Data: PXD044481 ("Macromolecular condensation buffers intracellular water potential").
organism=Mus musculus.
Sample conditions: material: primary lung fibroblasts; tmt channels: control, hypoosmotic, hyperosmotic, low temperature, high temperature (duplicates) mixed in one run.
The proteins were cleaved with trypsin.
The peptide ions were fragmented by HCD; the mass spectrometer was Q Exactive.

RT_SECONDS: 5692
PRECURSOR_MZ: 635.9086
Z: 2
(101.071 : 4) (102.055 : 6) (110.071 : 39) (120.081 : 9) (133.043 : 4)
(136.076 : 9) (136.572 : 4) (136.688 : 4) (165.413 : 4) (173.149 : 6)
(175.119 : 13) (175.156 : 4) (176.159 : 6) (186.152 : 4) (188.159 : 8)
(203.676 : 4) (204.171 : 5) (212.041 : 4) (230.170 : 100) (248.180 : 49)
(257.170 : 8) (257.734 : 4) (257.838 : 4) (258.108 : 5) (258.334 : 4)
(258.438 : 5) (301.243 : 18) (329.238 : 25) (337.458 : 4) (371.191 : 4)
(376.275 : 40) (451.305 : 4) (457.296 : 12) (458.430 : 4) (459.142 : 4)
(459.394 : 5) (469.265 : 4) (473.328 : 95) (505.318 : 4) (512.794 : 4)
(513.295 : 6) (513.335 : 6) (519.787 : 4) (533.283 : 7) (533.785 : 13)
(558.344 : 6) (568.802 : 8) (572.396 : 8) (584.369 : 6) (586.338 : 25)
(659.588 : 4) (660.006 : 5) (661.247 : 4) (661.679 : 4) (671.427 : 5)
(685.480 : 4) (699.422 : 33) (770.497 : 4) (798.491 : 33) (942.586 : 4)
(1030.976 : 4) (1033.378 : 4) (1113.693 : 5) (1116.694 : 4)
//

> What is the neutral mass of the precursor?
1269.803 Da, from (m/z − 1.00728) × 2.

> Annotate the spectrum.
y1 at 376.275, y2 at 473.328, y3 at 572.396, y4 at 685.480, y6 at 942.586, b1 at 329.238, b2 at 457.296, b3 at 586.338, b4 at 699.422, b5 at 798.491, a1 at 301.243, a3 at 558.344, a4 at 671.427, a5 at 770.497, QQ(+0.98) internal at 258.108, QQ(+0.98)L internal at 371.191, imm. Q at 101.071, tag ion at 230.170

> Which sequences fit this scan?
1. (+229.16)-VQQ(+0.98)LVPK(+229.16) [95%]

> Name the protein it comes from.
Alpha-actinin-4 (Actn4, P57780), residues 627 to 633.